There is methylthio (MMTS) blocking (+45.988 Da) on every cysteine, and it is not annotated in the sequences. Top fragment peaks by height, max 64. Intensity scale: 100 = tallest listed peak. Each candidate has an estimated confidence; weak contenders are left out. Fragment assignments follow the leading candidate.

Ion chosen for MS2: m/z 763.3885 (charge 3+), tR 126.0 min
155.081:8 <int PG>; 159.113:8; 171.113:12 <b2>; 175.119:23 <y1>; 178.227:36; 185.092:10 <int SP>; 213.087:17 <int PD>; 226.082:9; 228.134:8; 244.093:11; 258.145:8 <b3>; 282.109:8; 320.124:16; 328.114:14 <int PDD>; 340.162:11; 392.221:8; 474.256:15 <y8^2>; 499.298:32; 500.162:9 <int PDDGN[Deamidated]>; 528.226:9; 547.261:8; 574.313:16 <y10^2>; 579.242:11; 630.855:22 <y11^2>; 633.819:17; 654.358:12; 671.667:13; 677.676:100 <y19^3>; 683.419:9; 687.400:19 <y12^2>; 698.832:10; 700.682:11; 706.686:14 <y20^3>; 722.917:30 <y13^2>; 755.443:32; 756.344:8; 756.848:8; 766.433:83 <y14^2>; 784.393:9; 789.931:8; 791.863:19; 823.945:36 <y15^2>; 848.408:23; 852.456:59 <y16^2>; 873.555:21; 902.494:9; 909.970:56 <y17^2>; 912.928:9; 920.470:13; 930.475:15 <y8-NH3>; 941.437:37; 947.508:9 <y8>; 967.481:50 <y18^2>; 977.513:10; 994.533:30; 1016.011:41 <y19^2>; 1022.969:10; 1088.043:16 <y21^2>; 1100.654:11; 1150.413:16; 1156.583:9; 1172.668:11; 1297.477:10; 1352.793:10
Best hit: LGSPDDGN[Deamidated]SALLSLPGYRPTTR
Conf.: 0.99
Other contenders: n/a
Molecular formula: C98H158N28O35
Calculated monoisotopic mass: 2287.1444 Da
Precursor error: -0.3 ppm
Explained intensity: 55%
Backbone bonds with an ion: 14 of 21
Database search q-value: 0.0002
Protein match: Nuclear mitotic apparatus protein 1 (Numa1, E9Q7G0)
Precursor neutral mass: 2287.144 Da

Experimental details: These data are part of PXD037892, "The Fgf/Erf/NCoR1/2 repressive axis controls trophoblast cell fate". The sample under study is from Mus musculus. The study asks how Fgf/Erk signalling inhibition in mouse trophoblast stem cells turns the repressor Erf into a partner of the NCoR1/2 co-repressor complex to drive differentiation. Flag-tagged Erf or Tbl1x was pulled down from nuclear extracts of PD0325901-treated cells and interactors were identified by mass spectrometry. These two runs are Tbl1x-3xFlag pull-downs after PD treatment. Sample conditions: strain: TSGFP trophoblast stem cell line; material: trophoblast stem cells; genotype: Tbl1x-3xFlag overexpression; treatment: PD0325901; dose: 3 µM; extract: anti-FLAG co-immunoprecipitation of nuclear extract, on-bead digest; method: Orbitrap Fusion Lumos. The digest was prepared with trypsin. Fragmentation by HCD.